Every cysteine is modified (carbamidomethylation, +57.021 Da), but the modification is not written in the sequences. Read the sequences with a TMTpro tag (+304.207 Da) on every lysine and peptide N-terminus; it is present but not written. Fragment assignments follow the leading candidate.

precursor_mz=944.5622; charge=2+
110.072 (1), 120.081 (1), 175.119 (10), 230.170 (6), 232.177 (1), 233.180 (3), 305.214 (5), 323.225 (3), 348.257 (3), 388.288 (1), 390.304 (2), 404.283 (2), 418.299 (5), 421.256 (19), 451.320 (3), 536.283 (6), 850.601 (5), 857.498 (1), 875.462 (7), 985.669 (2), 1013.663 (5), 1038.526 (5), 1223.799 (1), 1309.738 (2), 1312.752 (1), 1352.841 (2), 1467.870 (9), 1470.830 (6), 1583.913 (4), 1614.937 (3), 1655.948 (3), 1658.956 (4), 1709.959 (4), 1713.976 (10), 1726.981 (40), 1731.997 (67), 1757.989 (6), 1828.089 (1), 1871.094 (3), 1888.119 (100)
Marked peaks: 175.119: y1 +R; 421.256: y3 +FV; 536.283: y4 +D; 875.462: y7 +PLE; 1038.526: y8 +Y; 1470.830: y9 +K; 418.299: b1 +L; 850.601: b2 +K; 1013.663: b3 +Y; 1223.799: b5 +PL; 1352.841: b6 +E; 1467.870: b7 +D; 1614.937: b8 +F; 390.304: a1; 985.669: a3; 1888.119: precursor; 120.081: imm F; 305.214: intact tag
Candidate peptides:
#1 LKYPLEDFVR (confidence 99%)
Modifications: only the fixed ones; Calculated mass: 1887.1115 Da; Matched intensity: 53%; Bonds covered: 8 of 9; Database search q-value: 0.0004; Organism: Python bivittatus; Observed mass: 1887.110 Da

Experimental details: The sample is from Python bivittatus. Sample details: material: heart ventricle tissue; mixed: pooled feeding timepoints (TMT multiplex). Peptides were generated by digestion with trypsin. The measurements were made on Q Exactive HF-X. Peaks come from MaxQuant's processed lists, in which most multiply charged fragments are given as 1+.